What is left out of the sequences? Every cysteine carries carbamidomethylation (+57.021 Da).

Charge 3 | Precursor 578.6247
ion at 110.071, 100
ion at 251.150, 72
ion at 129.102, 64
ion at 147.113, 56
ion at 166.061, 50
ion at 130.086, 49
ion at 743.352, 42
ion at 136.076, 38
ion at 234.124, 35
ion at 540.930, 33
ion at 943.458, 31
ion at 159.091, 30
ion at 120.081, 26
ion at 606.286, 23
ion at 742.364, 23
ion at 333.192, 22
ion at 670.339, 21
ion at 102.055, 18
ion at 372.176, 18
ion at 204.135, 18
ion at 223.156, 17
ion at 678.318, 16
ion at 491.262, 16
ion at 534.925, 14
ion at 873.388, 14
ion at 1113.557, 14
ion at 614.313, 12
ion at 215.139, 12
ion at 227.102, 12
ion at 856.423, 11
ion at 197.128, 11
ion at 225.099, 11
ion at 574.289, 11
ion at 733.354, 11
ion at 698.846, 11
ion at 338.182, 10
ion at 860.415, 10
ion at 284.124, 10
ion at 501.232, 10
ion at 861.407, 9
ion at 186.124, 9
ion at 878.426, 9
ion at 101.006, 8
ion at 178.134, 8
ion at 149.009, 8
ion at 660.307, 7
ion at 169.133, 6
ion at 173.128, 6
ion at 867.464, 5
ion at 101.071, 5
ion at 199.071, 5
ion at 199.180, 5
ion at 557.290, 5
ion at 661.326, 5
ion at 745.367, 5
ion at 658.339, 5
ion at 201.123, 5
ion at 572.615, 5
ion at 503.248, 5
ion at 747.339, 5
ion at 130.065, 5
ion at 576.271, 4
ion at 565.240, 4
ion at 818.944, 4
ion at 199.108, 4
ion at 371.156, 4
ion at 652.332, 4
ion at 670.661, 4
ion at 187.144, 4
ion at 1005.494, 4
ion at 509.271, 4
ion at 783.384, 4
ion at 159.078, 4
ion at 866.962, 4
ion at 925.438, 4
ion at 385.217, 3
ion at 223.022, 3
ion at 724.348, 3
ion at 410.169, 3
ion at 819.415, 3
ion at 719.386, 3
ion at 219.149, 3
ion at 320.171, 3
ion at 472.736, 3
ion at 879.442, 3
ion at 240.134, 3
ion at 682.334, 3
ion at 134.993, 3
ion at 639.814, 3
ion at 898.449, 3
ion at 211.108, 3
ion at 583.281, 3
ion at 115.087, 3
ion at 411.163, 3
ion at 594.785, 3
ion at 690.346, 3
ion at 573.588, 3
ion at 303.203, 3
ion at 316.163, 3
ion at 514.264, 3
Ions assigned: y1 +K 147.113, y2 +W 333.192, y4 +GT 491.262, y5 +D 606.286, y6 +H 743.352, y6++ 372.176, y7 +I 856.423, y8 +S 943.458, y10 +GL 1113.557, y10++ 557.290, y12++ +PE 670.339, y13++ +G 698.846, y14++ +S 742.364, y15+++ +H 540.930, b2 +IH 251.150, b3 +S 338.182, b7 678.318, b9 +LS 878.426, y1-H2O 129.102, y1-NH3 130.086, y2-NH3 316.163, y8-H2O 925.438, y12-H2O++ 661.326, y14-H2O++ 733.354, b3-H2O 320.171, b7-H2O 660.307, b9-H2O 860.415, a2 223.156, p-H2O+++ 572.615, internal LS-CO 173.128, internal PE-CO 199.108, internal LS 201.123, internal HS 225.099, internal PE 227.102, internal GPE 284.124, internal SGPE 371.156, internal HDGT 411.163, imm(E) 102.055, imm(H) 110.071, imm(W) 159.091
Best hit: IHSGPEGLSIHDGTWK
Match probability: 99%
Elemental formula: C77H116N22O24
Share of listed intensity explained: 64%
Cleavages seen: 13 of 15
Measured neutral mass: 1732.852 Da
Order not fixed by the main ion series: P5-E6, G13-T14

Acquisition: Sample organism: Homo sapiens. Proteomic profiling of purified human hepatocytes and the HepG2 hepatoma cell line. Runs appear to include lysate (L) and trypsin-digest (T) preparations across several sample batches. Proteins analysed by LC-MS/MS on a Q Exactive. The sample: method: Q Exactive, LC-MS/MS. Which fragmentation method? HCD.